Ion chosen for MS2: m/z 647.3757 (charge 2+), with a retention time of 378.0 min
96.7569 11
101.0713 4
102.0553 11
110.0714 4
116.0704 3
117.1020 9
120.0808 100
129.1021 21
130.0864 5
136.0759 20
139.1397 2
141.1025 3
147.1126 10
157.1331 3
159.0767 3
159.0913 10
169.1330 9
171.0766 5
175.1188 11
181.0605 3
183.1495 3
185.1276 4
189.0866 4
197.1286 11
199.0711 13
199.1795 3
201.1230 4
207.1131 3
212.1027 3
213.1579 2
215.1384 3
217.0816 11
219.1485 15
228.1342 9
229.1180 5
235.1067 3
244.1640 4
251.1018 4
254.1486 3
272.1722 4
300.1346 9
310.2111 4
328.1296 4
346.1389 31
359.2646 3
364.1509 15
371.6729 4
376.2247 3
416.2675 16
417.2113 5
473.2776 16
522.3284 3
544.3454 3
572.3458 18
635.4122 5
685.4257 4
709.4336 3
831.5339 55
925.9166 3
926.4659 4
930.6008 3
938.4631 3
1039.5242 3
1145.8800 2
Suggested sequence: ESFVPVLYVIK
Certainty: 99%
Modified residues: none
Calculated monoisotopic mass: 1292.7380 Da
Share of listed intensity explained: 69%
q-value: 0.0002
Protein match: aldehyde dehydrogenase (NAD(+)) (TRIADDRAFT_35608, B3RRD4)
Residues: 396-406
Residues whose order the peaks leave open: E1-S2, P5-V6, V9-I10
Interpreted peaks:
102.0553	a1
120.0808	Imm-F
129.1021	y1-H2O
130.0864	y1-NH3
136.0759	Imm-Y
147.1126	y1
169.1330	int(VP-CO)
189.0866	a2
197.1286	int(VP)
199.0711	b2-H2O
207.1131	int(SF-CO)
213.1579	int(VL)
217.0816	b2
235.1067	int(SF)
310.2111	int(PVL)
346.1389	b3-H2O
359.2646	y3
364.1509	b3
376.2247	int(VLY)
416.2675	y7++
473.2776	int(PVLY)
522.3284	y4
572.3458	int(PVLYV)
635.4122	y5
685.4257	int(PVLYVI)
831.5339	y7
930.6008	y8

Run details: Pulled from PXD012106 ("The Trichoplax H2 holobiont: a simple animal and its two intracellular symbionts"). The sample comes from Trichoplax sp. H2. Recorded for this sample: material: whole animals. Digestion was done with trypsin. Note that the data were acquired on Q Exactive with HCD fragmentation.